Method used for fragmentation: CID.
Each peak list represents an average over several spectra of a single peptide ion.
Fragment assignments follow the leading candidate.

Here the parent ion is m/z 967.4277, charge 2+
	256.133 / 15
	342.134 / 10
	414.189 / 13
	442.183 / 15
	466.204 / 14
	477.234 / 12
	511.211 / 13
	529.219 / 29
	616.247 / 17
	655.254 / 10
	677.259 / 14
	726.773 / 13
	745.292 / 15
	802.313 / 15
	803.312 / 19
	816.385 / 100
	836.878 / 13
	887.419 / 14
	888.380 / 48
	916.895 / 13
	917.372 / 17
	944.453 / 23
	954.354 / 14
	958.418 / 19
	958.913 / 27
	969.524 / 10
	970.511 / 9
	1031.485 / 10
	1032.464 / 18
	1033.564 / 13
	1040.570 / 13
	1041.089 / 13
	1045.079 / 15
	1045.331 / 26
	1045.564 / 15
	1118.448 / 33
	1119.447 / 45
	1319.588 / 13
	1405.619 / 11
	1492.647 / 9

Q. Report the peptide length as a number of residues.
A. Residues: 21.

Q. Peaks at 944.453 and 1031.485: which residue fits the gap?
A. The observed gap, 87.032, agrees with the residue mass of serine (S), 87.032.

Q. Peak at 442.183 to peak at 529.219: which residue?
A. For a gap of 87.036, the match is serine (S), with residue mass 87.032.

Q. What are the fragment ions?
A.
m/z 477.23: y4
m/z 816.39: y8
m/z 887.42: y9 +A
m/z 944.45: y10 +G
m/z 1031.49: y11 +S
m/z 1405.62: y15
m/z 1492.65: y16 +S
m/z 888.38: y19++ +PGE
m/z 916.90: y20++ +G
m/z 256.13: b3 +TGP
m/z 442.18: b5 +GE
m/z 529.22: b6 +S
m/z 616.25: b7 +S
m/z 802.31: b9 +GE
m/z 1118.45: b13
m/z 511.21: b6-H2O
m/z 655.25: b8-H2O
m/z 414.19: a5
m/z 958.42: precursor-H2O++
m/z 958.91: precursor-NH3++
m/z 1119.45: b13 isotope

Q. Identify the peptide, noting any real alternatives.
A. TGPGESSGETSGAPGQGSSQR (confidence 0.99)